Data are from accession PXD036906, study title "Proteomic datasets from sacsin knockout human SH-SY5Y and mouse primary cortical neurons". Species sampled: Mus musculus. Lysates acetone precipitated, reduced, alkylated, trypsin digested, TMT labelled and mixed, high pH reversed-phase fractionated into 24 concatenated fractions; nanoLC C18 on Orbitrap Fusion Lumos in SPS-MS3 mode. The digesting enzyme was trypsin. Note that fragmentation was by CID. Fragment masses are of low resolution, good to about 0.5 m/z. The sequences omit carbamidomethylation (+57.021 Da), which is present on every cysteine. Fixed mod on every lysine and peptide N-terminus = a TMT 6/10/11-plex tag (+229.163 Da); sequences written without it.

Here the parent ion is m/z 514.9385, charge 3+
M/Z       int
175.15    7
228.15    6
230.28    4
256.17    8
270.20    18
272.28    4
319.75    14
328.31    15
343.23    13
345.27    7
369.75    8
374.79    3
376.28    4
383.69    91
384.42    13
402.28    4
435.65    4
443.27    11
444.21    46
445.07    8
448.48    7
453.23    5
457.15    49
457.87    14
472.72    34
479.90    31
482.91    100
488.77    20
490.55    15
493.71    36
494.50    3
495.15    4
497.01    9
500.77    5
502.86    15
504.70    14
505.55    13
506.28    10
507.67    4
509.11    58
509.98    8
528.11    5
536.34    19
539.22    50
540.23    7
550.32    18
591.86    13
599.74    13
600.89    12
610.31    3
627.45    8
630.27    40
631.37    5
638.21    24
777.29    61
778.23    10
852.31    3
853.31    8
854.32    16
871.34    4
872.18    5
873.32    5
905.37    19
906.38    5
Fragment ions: 175.15 y_1+ | 343.23 y_3+ | 444.21 y_4+ | 630.27 y_5+ | 777.29 y_6+ | 905.37 y_7+ | 453.23 y_7++ | 502.86 y_8++ | 599.74 y_10++ | 345.27 b_1+ | 402.28 b_2+ | 539.22 b_3+ | 270.20 b_3++ | 638.21 b_4+ | 319.75 b_4++ | 383.69 b_5++ | 457.15 b_6++ | 550.32 b_7++ | 591.86 b_8-H2O++ | 610.31 a_4+ | 509.11 precursor-H2O+++ | 445.07 y_4+ isotope | 540.23 b_3+ isotope | 631.37 y_5+ isotope | 778.23 y_6+ isotope | 906.38 y_7+ isotope
Assignment: DGHVQFWTAPR
ID confidence: confident, 99%
Modified residues: only the fixed ones
Chemical formula: C68[13C]4H104N19[15N]O18
Calculated mass: 1541.7942 Da
Mass error: -0.3 ppm
Intensity explained: 55%
Bonds covered: 9 of 10
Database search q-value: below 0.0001
Source protein: WD repeat and SOCS box-containing protein 2 (Wsb2, O54929)
Order taken from the database: A9-P10